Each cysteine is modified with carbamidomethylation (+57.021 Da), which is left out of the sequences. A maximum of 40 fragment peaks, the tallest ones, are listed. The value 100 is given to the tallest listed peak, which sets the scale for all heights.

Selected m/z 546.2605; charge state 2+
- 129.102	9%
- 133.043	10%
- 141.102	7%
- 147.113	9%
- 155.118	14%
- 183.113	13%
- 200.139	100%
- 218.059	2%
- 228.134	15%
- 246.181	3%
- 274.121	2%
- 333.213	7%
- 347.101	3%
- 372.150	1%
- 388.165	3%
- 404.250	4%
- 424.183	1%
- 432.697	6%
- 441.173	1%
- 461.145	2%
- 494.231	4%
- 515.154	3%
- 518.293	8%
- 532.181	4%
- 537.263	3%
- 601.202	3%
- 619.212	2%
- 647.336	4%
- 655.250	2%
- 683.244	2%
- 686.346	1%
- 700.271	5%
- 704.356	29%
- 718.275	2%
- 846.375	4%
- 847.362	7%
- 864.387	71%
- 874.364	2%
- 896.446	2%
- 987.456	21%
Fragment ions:
147.113 → y1
246.181 → y2
333.213 → y3
404.250 → y4
518.293 → y5
647.336 → y6
704.356 → y7
864.387 → y8
432.697 → y8^2
228.134 → b2
388.165 → b3
129.102 → y1-H2O
686.346 → y7-H2O
846.375 → y8-H2O
847.362 → y8-NH3
424.183 → y8-NH3^2
200.139 → a2
218.059 → internal CG
274.121 → internal IC
347.101 → internal CGE
372.150 → internal GENA
461.145 → internal CGEN
133.043 → Imm-C(cam)
Top hit: NICGENASVK - confident, 99%
PTMs: only the fixed ones | Molecular formula: C43H74N14O17S | Calculated monoisotopic mass: 1090.5077 Da | Precursor error: -1.2 ppm | Protein: Phosphatidylinositol 4-phosphate 3-kinase C2 domain-containing subunit alpha (PIK3C2A, O00443) | Protein positions: 416-425 | Order taken from the database: N1-I2

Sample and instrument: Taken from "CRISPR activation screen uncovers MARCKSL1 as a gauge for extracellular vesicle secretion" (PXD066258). The sample was obtained from Homo sapiens. The study asks how cells balance plasma membrane budding and late endosome fusion in extracellular vesicle release, following up a CRISPRa screen that identified MARCKSL1 as a regulator of CD63 surface display. These runs are gel bands from TurboID proximity biotinylation pull-downs used to find MARCKSL1 interaction partners in human cells. TurboID streptavidin pull-down gel bands; reduction, alkylation, in-gel trypsin digestion. The protein sample was treated with trypsin for digestion. The data were collected using HCD fragmentation.